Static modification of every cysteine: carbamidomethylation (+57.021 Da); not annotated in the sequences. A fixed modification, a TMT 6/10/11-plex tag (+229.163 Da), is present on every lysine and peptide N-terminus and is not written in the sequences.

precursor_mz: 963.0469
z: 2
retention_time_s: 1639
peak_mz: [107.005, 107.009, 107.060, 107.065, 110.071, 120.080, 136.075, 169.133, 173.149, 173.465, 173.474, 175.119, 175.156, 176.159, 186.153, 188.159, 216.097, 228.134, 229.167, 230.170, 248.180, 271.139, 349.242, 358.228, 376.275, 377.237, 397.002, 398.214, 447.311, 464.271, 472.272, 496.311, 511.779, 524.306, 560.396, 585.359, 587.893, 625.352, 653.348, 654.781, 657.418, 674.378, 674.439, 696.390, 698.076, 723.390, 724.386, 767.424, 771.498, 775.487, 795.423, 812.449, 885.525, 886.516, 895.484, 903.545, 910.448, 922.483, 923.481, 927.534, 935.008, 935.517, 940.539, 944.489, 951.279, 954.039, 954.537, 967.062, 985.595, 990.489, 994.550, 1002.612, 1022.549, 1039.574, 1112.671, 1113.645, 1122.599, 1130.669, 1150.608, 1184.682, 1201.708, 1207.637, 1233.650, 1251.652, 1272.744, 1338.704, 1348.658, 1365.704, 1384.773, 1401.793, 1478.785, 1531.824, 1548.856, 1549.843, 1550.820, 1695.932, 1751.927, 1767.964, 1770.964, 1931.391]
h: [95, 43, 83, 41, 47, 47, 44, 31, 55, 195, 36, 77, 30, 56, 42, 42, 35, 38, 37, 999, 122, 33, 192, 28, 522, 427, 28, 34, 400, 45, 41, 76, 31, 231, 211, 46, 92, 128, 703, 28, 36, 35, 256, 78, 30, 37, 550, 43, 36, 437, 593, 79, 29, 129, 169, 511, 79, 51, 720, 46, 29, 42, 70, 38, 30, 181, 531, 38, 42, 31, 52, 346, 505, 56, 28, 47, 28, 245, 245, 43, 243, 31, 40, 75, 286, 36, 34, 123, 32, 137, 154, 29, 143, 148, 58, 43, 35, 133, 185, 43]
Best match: FFEAAQVQTNLAK
Confidence: 0.99
Elemental formula: C83[13C]8H143N19[15N]2O24; Error: -1.6 ppm; Bonds covered: 12 of 12; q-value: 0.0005; Protein match: Nucleoporin NUP170 (NUP170, G0S7B6); Residues: 1056-1068; Residues the ladder does not order: none
What each peak is:
* 120.080 = Imm-F
* 216.097 = int(TN)
* 228.134 = int(QV)
* 230.170 = whole tag
* 271.139 = int(AAQ)
* 349.242 = a1
* 376.275 = y1
* 377.237 = b1
* 447.311 = y2
* 496.311 = a2
* 524.306 = b2
* 560.396 = y3
* 625.352 = a3
* 653.348 = b3
* 657.418 = y4-NH3
* 674.439 = y4
* 696.390 = a4
* 724.386 = b4
* 767.424 = a5
* 775.487 = y5
* 795.423 = b5
* 885.525 = y6-H2O
* 886.516 = y6-NH3
* 895.484 = a6
* 903.545 = y6
* 923.481 = b6
* 954.039 = p-H2O^2
* 954.537 = p-NH3^2
* 985.595 = y7-NH3
* 994.550 = a7
* 1002.612 = y7
* 1022.549 = b7
* 1112.671 = y8-H2O
* 1113.645 = y8-NH3
* 1130.669 = y8
* 1150.608 = b8
* 1184.682 = y9-NH3
* 1201.708 = y9
* 1233.650 = b9-H2O
* 1251.652 = b9
* 1272.744 = y10
* 1365.704 = b10
* 1384.773 = y11-NH3
* 1401.793 = y11
* 1478.785 = b11
* 1548.856 = y12

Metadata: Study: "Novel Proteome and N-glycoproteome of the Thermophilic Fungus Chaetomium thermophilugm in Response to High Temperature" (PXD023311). The sample originates from Thermochaetoides thermophila. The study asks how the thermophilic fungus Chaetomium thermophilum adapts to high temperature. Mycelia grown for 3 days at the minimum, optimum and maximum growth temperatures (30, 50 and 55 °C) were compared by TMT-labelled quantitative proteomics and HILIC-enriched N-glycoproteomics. Sample details: strain: CGMCC 3.17990; material: mycelium; medium: CCM medium; time: 3 days growth; temperature: 30, 50 and 55 °C mixed in one TMT set; fraction: 16. Cleavage enzyme: trypsin. Instrument: Q Exactive Plus (fragmentation by HCD).